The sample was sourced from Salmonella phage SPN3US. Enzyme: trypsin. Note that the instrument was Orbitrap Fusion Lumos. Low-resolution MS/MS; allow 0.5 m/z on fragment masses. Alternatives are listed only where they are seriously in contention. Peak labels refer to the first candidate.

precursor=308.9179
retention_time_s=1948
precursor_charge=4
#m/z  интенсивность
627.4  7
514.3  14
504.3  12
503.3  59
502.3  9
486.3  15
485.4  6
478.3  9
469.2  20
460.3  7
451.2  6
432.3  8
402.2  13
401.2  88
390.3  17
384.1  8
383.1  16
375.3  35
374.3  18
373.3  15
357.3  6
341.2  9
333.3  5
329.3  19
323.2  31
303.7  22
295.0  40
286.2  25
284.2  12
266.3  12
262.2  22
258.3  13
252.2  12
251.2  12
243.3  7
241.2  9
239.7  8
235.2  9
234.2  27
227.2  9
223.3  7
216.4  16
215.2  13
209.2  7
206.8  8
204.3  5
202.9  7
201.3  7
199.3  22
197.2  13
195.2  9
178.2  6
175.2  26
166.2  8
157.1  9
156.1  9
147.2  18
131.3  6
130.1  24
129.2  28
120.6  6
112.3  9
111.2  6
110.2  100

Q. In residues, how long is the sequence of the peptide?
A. 11 residues.

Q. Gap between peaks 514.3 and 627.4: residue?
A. The observed gap, 113.1, agrees with the residue mass of leucine or isoleucine (L/I), 113.1.

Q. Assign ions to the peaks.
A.
m/z 110.2: Imm-H
m/z 401.2: b3
m/z 129.2: a1 or y1-H2O
m/z 286.2: b2
m/z 303.7: y6²⁺
m/z 469.2: y5
m/z 147.2: y1
m/z 486.3: a4
m/z 514.3: b4
m/z 402.2: b3 iso1
m/z 266.3: y2-H2O
m/z 284.2: y2
m/z 206.8: y4²⁺
m/z 627.4: b5
m/z 201.3: b3²⁺
m/z 178.2: y3²⁺

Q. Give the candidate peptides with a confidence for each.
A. REDLLHGGAHK 0.99

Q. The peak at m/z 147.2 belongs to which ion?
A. m/z 147.2 is y1: the last residue (K), charge 1+.